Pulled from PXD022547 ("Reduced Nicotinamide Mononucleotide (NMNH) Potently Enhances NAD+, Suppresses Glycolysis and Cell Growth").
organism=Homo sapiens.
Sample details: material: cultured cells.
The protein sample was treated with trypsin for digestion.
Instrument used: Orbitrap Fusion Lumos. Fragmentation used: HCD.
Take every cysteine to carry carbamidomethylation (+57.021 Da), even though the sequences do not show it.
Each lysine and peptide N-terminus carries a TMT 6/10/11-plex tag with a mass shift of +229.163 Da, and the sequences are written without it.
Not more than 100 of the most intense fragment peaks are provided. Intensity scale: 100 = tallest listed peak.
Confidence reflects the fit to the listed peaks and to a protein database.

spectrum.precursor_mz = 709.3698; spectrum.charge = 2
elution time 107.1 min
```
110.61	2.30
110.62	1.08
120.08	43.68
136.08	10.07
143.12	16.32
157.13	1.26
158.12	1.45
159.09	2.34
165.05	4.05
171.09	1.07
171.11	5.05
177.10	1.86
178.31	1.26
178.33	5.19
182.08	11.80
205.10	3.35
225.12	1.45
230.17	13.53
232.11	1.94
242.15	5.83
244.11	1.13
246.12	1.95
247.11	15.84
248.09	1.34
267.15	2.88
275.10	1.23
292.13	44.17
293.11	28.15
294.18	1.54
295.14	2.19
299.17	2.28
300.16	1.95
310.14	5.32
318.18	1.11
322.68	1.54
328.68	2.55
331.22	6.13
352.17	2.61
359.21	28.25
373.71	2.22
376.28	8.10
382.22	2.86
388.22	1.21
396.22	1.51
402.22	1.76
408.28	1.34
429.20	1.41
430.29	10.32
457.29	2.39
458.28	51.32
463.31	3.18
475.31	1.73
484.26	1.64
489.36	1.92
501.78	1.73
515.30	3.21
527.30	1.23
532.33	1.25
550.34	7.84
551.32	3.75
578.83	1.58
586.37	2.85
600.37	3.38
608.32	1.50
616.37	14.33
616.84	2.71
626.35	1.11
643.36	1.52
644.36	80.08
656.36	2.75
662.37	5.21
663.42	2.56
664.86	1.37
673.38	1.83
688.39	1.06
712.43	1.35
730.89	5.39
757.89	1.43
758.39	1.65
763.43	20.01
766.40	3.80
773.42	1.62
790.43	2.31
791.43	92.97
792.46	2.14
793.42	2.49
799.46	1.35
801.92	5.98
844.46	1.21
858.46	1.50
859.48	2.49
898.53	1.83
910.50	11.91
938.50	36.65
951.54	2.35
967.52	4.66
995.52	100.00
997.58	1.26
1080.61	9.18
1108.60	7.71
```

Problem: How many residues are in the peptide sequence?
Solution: The peptide is 9 residues long.

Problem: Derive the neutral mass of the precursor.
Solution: Result 1416.725 Da; calc: (m/z − 1.00728) × 2.

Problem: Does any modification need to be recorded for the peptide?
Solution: No, none.

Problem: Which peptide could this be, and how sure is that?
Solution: EVWFFGLQY
Certainty: 0.99
Lower-ranked matches: n/a

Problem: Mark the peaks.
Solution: 182.08 y1, 310.14 y2, 359.21 b1, 458.28 b2, 644.36 b3, 791.43 b4, 938.50 b5, 995.52 b6, 1108.60 b7, 292.13 y2-H2O, 293.11 y2-NH3, 626.35 b3-H2O, 773.42 b4-H2O, 331.22 a1, 430.29 a2, 616.37 a3, 763.43 a4, 910.50 a5, 967.52 a6, 1080.61 a7, 143.12 GL-CO internal, 171.11 GL internal, 177.10 FG-CO internal, 205.10 FG internal, 242.15 LQ internal, 267.15 FF-CO internal, 295.14 FF internal, 299.17 GLQ internal, 318.18 FGL internal, 352.17 FFG internal, 120.08 F immonium, 136.08 Y immonium, 159.09 W immonium, 230.17 cleaved tag

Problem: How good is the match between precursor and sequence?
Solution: We calculate m/z 709.3713, so the error is -2.1 ppm.

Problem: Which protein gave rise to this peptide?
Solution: Moesin (MSN, P26038), residues 41 to 49; it is shared, with other genes numbering 1.

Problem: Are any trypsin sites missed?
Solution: Missed sites: 0.